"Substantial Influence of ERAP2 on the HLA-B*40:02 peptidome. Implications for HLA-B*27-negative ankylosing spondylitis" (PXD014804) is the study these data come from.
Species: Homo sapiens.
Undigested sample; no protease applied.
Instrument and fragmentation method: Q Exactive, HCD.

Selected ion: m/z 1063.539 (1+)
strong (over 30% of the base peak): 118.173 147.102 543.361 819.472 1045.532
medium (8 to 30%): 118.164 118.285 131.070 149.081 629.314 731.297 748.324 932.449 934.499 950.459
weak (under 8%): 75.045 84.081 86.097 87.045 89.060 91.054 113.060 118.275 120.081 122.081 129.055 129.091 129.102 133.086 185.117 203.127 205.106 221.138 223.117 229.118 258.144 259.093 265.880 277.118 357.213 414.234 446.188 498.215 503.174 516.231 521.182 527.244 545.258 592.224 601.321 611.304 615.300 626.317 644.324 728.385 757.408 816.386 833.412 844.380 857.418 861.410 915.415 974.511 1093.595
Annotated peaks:
- 86.097: Imm-L/I
- 120.081: Imm-F
- 277.118: int(FE)
- 503.174: b4-H2O+
- 521.182: b4+
- 543.361: y5+
- 592.224: b5+
- 731.297: b6-NH3+
- 748.324: b6+
- 819.472: y7+
- 833.412: a7+
- 844.380: b7-NH3+
- 861.410: b7+
- 915.415: b8-NH3+
- 932.449: b8+
- 934.499: y8+
- 1045.532: prec-H2O+
Ranking:
1) EDFEARIAL (very high)
Mods: none
Calculated monoisotopic mass: 1062.5346 Da
Share of listed intensity explained: 47%
Bonds covered: 7 of 8
Protein's organism: Homo sapiens